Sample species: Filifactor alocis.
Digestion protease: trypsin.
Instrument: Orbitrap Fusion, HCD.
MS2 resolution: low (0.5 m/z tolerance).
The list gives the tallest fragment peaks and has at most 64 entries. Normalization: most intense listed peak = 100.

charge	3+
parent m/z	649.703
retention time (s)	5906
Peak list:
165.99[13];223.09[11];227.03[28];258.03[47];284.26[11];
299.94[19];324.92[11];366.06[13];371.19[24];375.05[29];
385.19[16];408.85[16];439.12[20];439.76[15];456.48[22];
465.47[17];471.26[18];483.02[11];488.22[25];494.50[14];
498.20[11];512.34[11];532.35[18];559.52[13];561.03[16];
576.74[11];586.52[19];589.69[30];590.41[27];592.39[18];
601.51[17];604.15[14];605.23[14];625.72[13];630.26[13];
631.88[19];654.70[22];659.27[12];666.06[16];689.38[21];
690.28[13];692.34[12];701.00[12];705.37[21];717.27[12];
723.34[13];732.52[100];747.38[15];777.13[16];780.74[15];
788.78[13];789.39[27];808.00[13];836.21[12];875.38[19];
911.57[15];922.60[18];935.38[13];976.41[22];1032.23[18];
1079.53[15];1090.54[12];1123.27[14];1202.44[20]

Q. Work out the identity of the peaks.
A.
375.05: y4
488.22: y5
1079.53: y10
589.69: y11^2
654.70: y12^2
732.52: y14^2
789.39: y15^2
258.03: b3
371.19: b4

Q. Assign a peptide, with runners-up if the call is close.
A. AGELLGVEVLDHIIIGNGK [secure, 99%]

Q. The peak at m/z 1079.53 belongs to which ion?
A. The ion observed at m/z 1079.53 is y10. It represents the last 10 residues (LDHIIIGNGK), charge 1+.

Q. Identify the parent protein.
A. DNA repair protein RadC (radC, D6GSK0), residues 199 to 217.

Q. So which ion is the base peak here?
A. At m/z 732.52: y14^2, corresponding to the last 14 residues (GVEVLDHIIIGNGK), charge 2+.

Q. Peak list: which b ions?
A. b3 and b4.